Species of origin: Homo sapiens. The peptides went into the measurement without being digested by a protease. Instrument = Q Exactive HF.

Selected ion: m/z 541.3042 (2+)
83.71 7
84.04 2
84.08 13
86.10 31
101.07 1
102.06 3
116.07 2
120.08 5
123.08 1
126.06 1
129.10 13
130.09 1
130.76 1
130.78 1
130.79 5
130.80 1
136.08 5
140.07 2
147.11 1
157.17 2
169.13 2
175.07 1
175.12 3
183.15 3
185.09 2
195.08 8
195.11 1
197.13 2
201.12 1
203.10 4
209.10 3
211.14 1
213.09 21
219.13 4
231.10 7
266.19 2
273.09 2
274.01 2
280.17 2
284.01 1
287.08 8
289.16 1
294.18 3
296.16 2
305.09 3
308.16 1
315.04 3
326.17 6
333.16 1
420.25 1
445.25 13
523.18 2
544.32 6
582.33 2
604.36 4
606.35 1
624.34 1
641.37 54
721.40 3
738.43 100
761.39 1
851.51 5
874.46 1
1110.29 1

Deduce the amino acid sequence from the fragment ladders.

The precursor ion at m/z 541.3042 carries charge 2+, so its neutral mass is 1080.594 Da.

y-ion ladder, read starting at the C-terminus, from H2O plus a proton (19.018):
y1 175.12: +156.10 = R
y2 289.16: +114.04 = N
y(n) 445.25: +156.09 = tentatively R, or G + V, order unknown
y(n) 544.32: +99.07 = V
y(n) 641.37: +97.05 = P
y(n) 738.43: +97.06 = P
y(n) 851.51: +113.08 = L/I
What is left from the last y ion to MH+: 230.09 = tentatively E + T, or M + V, order unknown

That gives (230.09 Da)LPPV(156.09 Da)NR; these steps do not settle the rest. Each L may be isoleucine.

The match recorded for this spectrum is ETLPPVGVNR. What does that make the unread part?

ET accounts for the 230.09 gap (calc. 230.090).
GV accounts for the 156.09 gap (calc. 156.090).
Calculated mass 1080.593 Da; observed 1080.594 Da.

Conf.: firm
Fragment matches:
- 175.12: y1
- 289.16: y2
- 445.25: y4
- 544.32: y5
- 641.37: y6
- 738.43: y7
- 851.51: y8
- 231.10: b2
- 624.34: y6-NH3
- 721.40: y7-NH3
- 213.09: b2-H2O
- 326.17: b3-H2O
- 102.06: a1
- 203.10: a2
- 169.13: int(PV-CO)
- 183.15: int(LP-CO)
- 195.11: int(PP)
- 197.13: int(PV)
- 211.14: int(LP)
- 294.18: int(PPV)
- 84.04: imm E-H2O
- 86.10: imm L/I